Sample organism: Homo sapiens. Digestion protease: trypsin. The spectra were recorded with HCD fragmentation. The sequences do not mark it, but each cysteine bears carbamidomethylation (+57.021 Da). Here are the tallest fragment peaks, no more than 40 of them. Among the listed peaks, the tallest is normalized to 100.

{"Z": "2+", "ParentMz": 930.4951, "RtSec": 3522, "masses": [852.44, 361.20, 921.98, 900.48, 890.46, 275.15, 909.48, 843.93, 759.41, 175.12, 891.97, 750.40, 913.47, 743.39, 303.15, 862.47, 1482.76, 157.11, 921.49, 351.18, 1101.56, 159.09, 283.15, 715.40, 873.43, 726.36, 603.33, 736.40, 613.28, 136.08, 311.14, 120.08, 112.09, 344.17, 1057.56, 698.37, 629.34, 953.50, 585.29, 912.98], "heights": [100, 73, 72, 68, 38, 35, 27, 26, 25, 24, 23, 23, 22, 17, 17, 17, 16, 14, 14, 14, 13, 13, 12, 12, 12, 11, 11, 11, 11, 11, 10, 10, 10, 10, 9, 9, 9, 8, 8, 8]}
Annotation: 112.09 imm(R-NH3); 120.08 imm(F); 136.08 imm(Y); 157.11 y1-H2O; 159.09 imm(W); 175.12 y1; 283.15 internal YF-CO; 303.15 b2-NH3; 311.14 internal YF; 344.17 y2-NH3; 361.20 y2; 603.33 y4; 613.28 b4-NH3; 629.34 b9++; 715.40 a5; 726.36 b5-NH3; 743.39 b5; 750.40 b11++; 843.93 y12-NH3++; 852.44 y12++; 862.47 a6; 873.43 b6-NH3; 890.46 b6; 921.49 prec-H2O++; 921.98 prec-NH3++; 953.50 y7-NH3; 1101.56 b8; 1482.76 b11-NH3
Best match: RYFYLFPNRLEWR
Conf.: secure, 99%
Modified residues: none
Bond coverage: 7 of 12
Measured neutral mass: 1858.976 Da
Residues the ladder does not order: Y2-L5, P7-N8, L10-E11